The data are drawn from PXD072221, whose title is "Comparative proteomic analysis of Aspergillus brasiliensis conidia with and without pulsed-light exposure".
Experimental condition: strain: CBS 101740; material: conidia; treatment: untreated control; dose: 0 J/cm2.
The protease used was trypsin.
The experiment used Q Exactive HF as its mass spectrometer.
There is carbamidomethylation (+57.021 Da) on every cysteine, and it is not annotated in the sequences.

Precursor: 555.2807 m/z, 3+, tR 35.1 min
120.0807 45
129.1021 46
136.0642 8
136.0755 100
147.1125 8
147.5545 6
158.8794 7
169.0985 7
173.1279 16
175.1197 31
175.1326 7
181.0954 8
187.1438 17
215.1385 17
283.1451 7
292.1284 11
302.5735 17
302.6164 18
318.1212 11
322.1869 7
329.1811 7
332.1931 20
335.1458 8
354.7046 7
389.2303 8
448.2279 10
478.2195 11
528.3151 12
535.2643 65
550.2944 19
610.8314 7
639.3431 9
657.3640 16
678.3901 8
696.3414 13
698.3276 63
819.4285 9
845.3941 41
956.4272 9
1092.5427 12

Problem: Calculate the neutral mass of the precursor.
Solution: That works out to 1662.820 Da: (m/z − 1.00728) × 3.

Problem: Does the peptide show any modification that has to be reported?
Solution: No reportable modification.

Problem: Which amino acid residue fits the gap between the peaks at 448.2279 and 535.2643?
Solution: The peaks are 87.0364 apart, matching serine (S) with residue mass 87.0320.

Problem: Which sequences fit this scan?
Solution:
  KKDGVYQFYSLCR (0.99)

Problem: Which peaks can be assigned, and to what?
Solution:
120.08 imm(F)
129.10 b2++
136.08 imm(Y)
175.12 y1
292.13 int. YQ
318.12 y2-NH3
335.15 y2
448.23 y3
478.22 y7-H2O++
528.32 b5
535.26 y4
698.33 y5
819.43 b7
845.39 y6
956.43 y7-NH3

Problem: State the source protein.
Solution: Nephrocystin 3-like N-terminal domain-containing protein (ASPBRDRAFT_162737, A0A1L9U5M6), residues 1649 to 1661.

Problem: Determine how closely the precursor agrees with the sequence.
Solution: A theoretical m/z of 555.2802 puts the error at +0.9 ppm.

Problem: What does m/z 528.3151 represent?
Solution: m/z 528.3151 is b5: the first 5 residues (KKDGV), charge 1+.